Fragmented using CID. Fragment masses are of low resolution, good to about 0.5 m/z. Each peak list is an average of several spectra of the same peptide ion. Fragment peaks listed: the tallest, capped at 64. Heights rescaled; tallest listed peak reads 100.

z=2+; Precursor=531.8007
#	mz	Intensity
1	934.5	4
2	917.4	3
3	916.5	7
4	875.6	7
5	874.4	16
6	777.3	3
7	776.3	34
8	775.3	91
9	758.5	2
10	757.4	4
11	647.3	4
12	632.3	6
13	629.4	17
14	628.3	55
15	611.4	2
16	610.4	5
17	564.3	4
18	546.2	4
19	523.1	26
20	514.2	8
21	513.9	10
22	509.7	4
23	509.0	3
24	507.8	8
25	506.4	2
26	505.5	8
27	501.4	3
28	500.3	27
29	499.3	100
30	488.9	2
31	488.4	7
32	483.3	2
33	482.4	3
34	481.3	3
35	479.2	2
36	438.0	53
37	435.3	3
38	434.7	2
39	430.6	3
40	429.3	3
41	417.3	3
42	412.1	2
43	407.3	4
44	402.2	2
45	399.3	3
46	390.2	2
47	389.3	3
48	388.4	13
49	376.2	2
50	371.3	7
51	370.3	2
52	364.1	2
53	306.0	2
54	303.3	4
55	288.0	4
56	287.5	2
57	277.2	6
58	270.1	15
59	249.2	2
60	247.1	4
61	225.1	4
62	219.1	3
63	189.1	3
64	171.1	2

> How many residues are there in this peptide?
It has 9 residues.

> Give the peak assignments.
402.2 = y3+, 499.3 = y4+, 628.3 = y5+, 775.3 = y6+, 388.4 = y6++, 874.4 = y7+, 438.0 = y7++, 189.1 = b2+, 288.0 = b3+, 435.3 = b4+, 564.3 = b5+, 916.5 = b8+, 481.3 = y4-H2O+, 610.4 = y5-H2O+, 757.4 = y6-H2O+, 171.1 = b2-H2O+, 270.1 = b3-H2O+, 546.2 = b5-H2O+, 500.3 = y4+ iso1, 611.4 = y5-H2O+ iso1, 629.4 = y5+ iso1, 758.5 = y6-H2O+ iso1, 776.3 = y6+ iso1, 875.6 = y7+ iso1, 917.4 = b8+ iso1

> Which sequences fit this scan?
STVFEPVRK
Posterior probability: 99%